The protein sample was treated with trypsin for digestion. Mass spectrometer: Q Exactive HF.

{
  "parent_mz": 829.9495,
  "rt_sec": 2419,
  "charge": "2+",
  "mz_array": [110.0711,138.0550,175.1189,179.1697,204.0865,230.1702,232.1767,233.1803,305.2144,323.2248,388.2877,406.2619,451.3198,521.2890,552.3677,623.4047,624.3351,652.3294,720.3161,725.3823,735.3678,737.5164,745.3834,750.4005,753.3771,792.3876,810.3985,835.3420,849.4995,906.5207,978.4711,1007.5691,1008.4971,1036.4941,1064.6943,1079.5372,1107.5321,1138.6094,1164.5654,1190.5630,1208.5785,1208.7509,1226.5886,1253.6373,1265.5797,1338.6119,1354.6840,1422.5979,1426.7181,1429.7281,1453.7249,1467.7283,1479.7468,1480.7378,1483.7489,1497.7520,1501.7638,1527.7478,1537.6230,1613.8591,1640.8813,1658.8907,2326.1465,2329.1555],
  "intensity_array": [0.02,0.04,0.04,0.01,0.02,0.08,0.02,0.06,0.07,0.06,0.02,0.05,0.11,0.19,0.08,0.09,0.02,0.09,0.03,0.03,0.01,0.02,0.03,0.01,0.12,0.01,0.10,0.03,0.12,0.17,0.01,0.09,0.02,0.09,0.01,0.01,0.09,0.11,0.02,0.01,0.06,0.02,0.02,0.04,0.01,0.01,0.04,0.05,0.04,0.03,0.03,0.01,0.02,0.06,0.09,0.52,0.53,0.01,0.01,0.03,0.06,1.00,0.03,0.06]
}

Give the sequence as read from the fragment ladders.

At charge 2+, a precursor m/z of 829.9495 gives a neutral mass of 1657.884 Da.

y series, read from the C-terminus, beginning at water plus a proton (19.018):
y1 451.3198: +432.3020 = K(+304.21)
y2 552.3677: +101.0479 = T
y3 623.4047: +71.0370 = A
y5 849.4995: +226.0948 = a gap consistent with E + P
y6 906.5207: +57.0212 = G
y7 1007.5691: +101.0484 = T
y8 1138.6094: +131.0403 = M
y9 1253.6373: +115.0279 = D
How far from the last y ion to MH+? 405.25 = T with the terminal +304.21

b ions, from the N-terminus, starting at a proton (1.007):
b1 406.2619: +405.2546 = T with the terminal +304.21
b2 521.2890: +115.0271 = D
b3 652.3294: +131.0404 = M
b4 753.3771: +101.0477 = T
b5 810.3985: +57.0214 = G
b7 1036.4941: +226.0956 = a gap consistent with E + P
b8 1107.5321: +71.0380 = A
b9 1208.5785: +101.0464 = T
Last b -> MH+ - H2O (whole peptide): 432.30 = K(+304.21)

Together the steps give (tmtpro)-TDMTG[226.0956 Da]ATK(tmtpro), with each open stretch written as its mass.

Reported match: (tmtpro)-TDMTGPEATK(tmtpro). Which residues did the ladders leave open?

226.0956: PE, 226.095 by calculation
Peptide mass: 1657.884 Da (calculated).

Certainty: 0.99
Fragment matches:
- 451.3198: y1
- 552.3677: y2
- 623.4047: y3
- 849.4995: y5
- 906.5207: y6
- 1007.5691: y7
- 1138.6094: y8
- 1253.6373: y9
- 406.2619: b1
- 521.2890: b2
- 652.3294: b3
- 753.3771: b4
- 810.3985: b5
- 1036.4941: b7
- 1107.5321: b8
- 1208.5785: b9
- 735.3678: b4-H2O
- 792.3876: b5-H2O
- 1190.5630: b9-H2O
- 624.3351: a3
- 725.3823: a4
- 1008.4971: a7
- 1079.5372: a8
- 1658.8907: p
- 305.2144: cleaved tag
Probably co-isolated: (tmtpro)-K(tmtpro)IVDSGVQTDDEETADR (3+, m/z 829.43): y1 175.1189, y6 720.3161, y7 835.3420, b4 1064.6943, b6 1208.7509, y13 1422.5979, y14 1537.6230